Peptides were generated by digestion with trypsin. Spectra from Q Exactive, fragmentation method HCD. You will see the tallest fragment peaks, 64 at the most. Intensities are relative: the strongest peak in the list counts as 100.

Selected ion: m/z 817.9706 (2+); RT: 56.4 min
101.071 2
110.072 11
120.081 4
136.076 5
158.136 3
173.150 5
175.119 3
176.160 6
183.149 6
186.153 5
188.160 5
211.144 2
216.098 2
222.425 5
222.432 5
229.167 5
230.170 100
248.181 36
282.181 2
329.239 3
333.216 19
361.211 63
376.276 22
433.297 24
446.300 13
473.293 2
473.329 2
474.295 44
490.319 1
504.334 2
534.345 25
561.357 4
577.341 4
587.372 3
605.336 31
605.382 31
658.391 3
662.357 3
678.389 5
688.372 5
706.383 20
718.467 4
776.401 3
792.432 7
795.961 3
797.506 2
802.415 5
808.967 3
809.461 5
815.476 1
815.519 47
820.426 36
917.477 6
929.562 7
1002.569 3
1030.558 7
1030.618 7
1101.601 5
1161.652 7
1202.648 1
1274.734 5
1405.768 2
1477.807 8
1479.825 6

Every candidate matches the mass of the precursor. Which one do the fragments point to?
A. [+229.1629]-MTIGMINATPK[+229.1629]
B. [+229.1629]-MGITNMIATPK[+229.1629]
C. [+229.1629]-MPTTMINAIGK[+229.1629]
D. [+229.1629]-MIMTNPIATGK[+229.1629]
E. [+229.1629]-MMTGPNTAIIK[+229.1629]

Answer: D
Matched b and y ions per candidate: 4 for A, 4 for B, 5 for C, 19 for D and 3 for E.

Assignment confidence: almost certain, 99%
Assignments: 183.149: internal-PI-CO, 211.144: internal-PI, 216.098: internal-TN, 230.170: cleaved tag, 282.181: internal-PIA, 333.216: a1+, 361.211: b1+, 376.276: y1+, 433.297: y2+, 446.300: a2+, 474.295: b2+, 534.345: y3+, 577.341: a3+, 587.372: y4-H2O+, 605.336: b3+, 605.382: y4+, 678.389: a4+, 688.372: b4-H2O+, 706.383: b4+, 718.467: y5+, 792.432: a5+, 797.506: y6-H2O+, 802.415: b5-H2O+, 808.967: prec-H2O++, 809.461: prec-NH3++, 815.519: y6+, 820.426: b5+, 917.477: b6+, 929.562: y7+, 1002.569: a7+, 1030.558: b7+, 1030.618: y8+, 1101.601: b8+, 1161.652: y9+, 1202.648: b9+, 1274.734: y10+